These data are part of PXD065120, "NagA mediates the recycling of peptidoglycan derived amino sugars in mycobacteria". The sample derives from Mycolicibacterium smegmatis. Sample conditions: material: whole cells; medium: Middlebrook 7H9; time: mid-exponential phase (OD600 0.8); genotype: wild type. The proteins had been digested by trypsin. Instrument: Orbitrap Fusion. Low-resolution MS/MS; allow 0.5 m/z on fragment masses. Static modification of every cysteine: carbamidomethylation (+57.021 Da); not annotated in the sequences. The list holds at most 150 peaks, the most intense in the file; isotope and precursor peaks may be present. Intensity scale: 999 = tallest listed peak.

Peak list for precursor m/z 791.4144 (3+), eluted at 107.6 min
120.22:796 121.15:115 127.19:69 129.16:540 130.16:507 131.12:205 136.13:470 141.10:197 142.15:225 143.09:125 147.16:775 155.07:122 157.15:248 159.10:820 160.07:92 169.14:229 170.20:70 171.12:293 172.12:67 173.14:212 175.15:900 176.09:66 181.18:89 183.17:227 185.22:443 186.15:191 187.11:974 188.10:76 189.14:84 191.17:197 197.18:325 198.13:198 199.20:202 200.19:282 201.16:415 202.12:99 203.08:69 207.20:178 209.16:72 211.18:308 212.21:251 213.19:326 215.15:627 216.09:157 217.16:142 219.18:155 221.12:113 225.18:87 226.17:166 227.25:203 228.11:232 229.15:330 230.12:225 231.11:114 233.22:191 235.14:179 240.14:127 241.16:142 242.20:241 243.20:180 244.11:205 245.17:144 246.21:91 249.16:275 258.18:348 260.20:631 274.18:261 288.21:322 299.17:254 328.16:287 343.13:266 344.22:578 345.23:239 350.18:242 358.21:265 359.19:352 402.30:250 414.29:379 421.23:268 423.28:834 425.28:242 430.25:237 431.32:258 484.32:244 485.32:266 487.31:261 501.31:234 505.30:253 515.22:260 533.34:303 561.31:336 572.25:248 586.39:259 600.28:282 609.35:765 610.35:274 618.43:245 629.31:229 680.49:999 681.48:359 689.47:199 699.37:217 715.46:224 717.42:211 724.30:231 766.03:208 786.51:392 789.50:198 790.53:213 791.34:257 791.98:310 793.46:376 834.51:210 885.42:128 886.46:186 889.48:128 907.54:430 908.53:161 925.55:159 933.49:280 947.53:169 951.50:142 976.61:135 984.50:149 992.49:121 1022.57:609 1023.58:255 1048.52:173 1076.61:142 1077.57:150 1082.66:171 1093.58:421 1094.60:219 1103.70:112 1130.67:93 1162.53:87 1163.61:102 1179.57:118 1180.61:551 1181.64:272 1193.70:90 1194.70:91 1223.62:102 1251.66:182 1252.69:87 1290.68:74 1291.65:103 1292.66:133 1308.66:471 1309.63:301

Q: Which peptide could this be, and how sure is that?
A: ITFAGAGVSFLGASADNIAWYLK, 99%

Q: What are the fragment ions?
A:
m/z 120.22: imm. F
m/z 129.16: y1-H2O
m/z 136.13: imm. Y
m/z 147.16: y1
m/z 159.10: imm. W
m/z 187.11: a2
m/z 197.18: b2-H2O
m/z 215.15: b2
m/z 242.20: y2-H2O
m/z 260.20: y2
m/z 344.22: b3-H2O
m/z 423.28: y3
m/z 561.31: b6 or b12²⁺
m/z 609.35: y4
m/z 610.35: y4 iso1
m/z 618.43: b7
m/z 680.49: y5
m/z 681.48: y5 iso1
m/z 699.37: b8-H2O
m/z 717.42: b8
m/z 793.46: y6
m/z 889.48: y7-H2O
m/z 907.54: y7
m/z 908.53: y7 iso1
m/z 951.50: b10
m/z 1022.57: y8
m/z 1023.58: y8 iso1
m/z 1093.58: y9
m/z 1094.60: y9 iso1
m/z 1163.61: y10-NH3
m/z 1180.61: y10
m/z 1181.64: y10 iso1
m/z 1251.66: y11
m/z 1252.69: y11 iso1
m/z 1290.68: y12-H2O
m/z 1308.66: y12
m/z 1309.63: y12 iso1

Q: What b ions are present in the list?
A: b2, b7, b8 and b10.

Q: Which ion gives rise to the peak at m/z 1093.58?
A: m/z 1093.58 represents y9, namely the last 9 residues (ADNIAWYLK), charge 1+.

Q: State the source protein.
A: Putative aminotransferase MSMEG_6286/MSMEI_6121 (MSMEG_6286, A0R5R7), residues 260 to 282.

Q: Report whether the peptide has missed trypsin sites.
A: Zero.